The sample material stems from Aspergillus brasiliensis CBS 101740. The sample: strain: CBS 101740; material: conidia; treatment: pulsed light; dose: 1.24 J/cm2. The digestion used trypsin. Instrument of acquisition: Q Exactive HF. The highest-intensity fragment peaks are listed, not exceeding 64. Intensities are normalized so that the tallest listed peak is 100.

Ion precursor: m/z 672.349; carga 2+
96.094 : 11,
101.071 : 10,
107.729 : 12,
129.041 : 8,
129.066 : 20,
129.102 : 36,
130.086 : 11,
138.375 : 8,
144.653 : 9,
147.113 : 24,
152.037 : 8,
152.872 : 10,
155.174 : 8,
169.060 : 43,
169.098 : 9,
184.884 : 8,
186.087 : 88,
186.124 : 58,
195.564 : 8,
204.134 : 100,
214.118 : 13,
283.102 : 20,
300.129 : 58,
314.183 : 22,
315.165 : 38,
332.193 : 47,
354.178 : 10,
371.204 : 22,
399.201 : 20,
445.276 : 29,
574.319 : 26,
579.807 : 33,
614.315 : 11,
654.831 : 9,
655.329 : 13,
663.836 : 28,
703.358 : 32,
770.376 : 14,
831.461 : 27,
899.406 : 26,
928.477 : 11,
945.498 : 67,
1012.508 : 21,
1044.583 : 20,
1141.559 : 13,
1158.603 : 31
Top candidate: GQNVNKEEIQGK - near certain
Modifications: none; Elemental formula: C55H94N18O21; Calculated mass: 1342.6841 Da; Matched intensity: 85%; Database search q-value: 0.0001; Taxon: Aspergillus brasiliensis
Assigned peaks: imm. Q = 101.07 | y1-H2O = 129.10 | y1-NH3 = 130.09 | y1 = 147.11 | b2-NH3 = 169.06 | b2 = 186.09 | y2-H2O = 186.12 | y2 = 204.13 | internal-NV = 214.12 | b3-NH3 = 283.10 | b3 = 300.13 | y3-H2O = 314.18 | y3-NH3 = 315.17 | y3 = 332.19 | a4 = 371.20 | b4 = 399.20 | y4 = 445.28 | y5 = 574.32 | y10²⁺ = 579.81 | prec-NH3²⁺ = 663.84 | y6 = 703.36 | b7 = 770.38 | y7 = 831.46 | b8 = 899.41 | y8-NH3 = 928.48 | y8 = 945.50 | b9 = 1012.51 | y9 = 1044.58 | y10 = 1158.60